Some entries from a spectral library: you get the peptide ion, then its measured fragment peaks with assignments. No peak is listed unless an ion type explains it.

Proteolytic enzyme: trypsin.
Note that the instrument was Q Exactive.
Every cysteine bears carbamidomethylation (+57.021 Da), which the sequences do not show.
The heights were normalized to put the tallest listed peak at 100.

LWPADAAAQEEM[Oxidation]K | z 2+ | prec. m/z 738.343
1176.522 -> 100 [y11+] | 1112.516 -> 68 [y11-CH4SO+] | 1079.469 -> 29 [y10+] | 1008.435 -> 38 [y9+] | 944.428 -> 16 [y9-CH4SO+]
893.403 -> 12 [y8+] | 822.367 -> 17 [y7+] | 758.373 -> 12 [y7-CH4SO+] | 751.328 -> 30 [y6+] | 687.330 -> 12 [y6-CH4SO+]
588.763 -> 39 [y11++] | 556.766 -> 18 [y11-CH4SO++] | 552.234 -> 15 [y4+] | 426.200 -> 40 [internal PADAA] | 355.163 -> 43 [internal PADA]
300.173 -> 61 [b2+] | 294.148 -> 19 [y2+] | 284.124 -> 72 [internal PAD] | 272.176 -> 82 [a2+] | 169.097 -> 19 [internal PA]
159.092 -> 14 [imm W]
Match confidence: 99%

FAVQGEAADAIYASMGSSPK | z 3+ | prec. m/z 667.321
960.450 -> 46 [b10+] | 927.421 -> 100 [y9+] | 889.402 -> 48 [b9+] | 764.358 -> 97 [y8+] | 703.339 -> 20 [b7+]
693.325 -> 88 [y7+] | 632.310 -> 15 [b6+] | 606.288 -> 36 [y6+] | 475.249 -> 42 [y5+] | 331.196 -> 15 [y3+]
244.166 -> 36 [y2+] | 235.108 -> 15 [internal YA] | 219.113 -> 17 [b2+] | 207.112 -> 15 [internal YA-CO] | 191.117 -> 9 [a2+]
187.071 -> 10 [internal GE]
Match confidence: 99%

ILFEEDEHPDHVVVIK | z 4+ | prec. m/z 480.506
1043.602 -> 3 [y9+] | 906.542 -> 50 [y8+] | 809.486 -> 3 [y7+] | 773.379 -> 14 [y13++] | 764.876 -> 7 [y13-NH3++]
764.377 -> 3 [y13-H2O++] | 708.857 -> 11 [y12++] | 699.858 -> 4 [y12-H2O++] | 694.462 -> 7 [y6+] | 647.353 -> 19 [internal PDHVVV]
644.337 -> 3 [y11++] | 557.400 -> 8 [y5+] | 548.285 -> 16 [internal PDHVV] | 522.303 -> 9 [y9++] | 511.178 -> 8 [internal EDEH]
458.335 -> 19 [y4+] | 453.776 -> 4 [y8++] | 449.215 -> 14 [internal PDHV] | 435.270 -> 8 [internal HVVV] | 382.137 -> 3 [internal DEH]
374.120 -> 2 [internal EED] | 359.267 -> 25 [y3+] | 356.109 -> 4 [internal EED-H2O] | 350.146 -> 9 [internal HPD] | 260.197 -> 37 [y2+]
242.186 -> 8 [y2-H2O+] | 227.175 -> 30 [b2+] | 199.181 -> 100 [a2+]
Match confidence: 90%